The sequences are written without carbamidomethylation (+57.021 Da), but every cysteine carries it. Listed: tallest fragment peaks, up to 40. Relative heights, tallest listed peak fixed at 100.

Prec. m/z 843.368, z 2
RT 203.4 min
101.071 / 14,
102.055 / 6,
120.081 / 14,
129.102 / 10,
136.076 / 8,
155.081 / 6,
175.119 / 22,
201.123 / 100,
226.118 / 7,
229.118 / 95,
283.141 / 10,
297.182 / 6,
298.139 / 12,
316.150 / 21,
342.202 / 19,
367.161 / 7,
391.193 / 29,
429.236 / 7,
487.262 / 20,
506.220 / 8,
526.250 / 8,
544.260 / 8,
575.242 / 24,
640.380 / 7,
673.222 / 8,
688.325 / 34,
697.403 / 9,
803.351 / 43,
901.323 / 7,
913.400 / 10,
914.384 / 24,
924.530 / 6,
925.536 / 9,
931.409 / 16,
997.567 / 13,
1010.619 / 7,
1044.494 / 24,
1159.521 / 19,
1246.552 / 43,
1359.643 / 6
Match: DLLSDLQDIS[Phospho]DSER, probability 0.99
PTMs: phosphorylation on S10; Backbone bonds with an ion: 9 of 13; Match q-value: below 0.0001; Order not shown by the fragments: D1-L2, L6-Q7, D8-I9, S12-E13
Marked peaks: 101.071 is immonium Q, 102.055 is immonium E, 175.119 is y1, 201.123 is a2, 229.118 is b2, 298.139 is int(LSD-18), 316.150 is int(LSD), 342.202 is b3, 391.193 is y3, 429.236 is b4, 506.220 is y4, 526.250 is b5-18, 544.260 is b5, 575.242 is y5-98, 673.222 is y5, 688.325 is y6-98, 803.351 is y7-98, 901.323 is y7, 931.409 is y8-98, 1044.494 is y9-98, 1159.521 is y10-98, 1246.552 is y11-98, 1359.643 is y12-98

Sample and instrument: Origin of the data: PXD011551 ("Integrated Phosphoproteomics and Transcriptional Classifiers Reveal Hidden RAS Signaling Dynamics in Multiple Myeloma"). The sample was sourced from Homo sapiens. Experimental condition: health: multiple myeloma; strain: AMO-1; extract: phosphopeptide enrichment (Fe3+-IMAC). Enzyme: trypsin. MS2 spectra: HCD, acquired on Q Exactive Plus.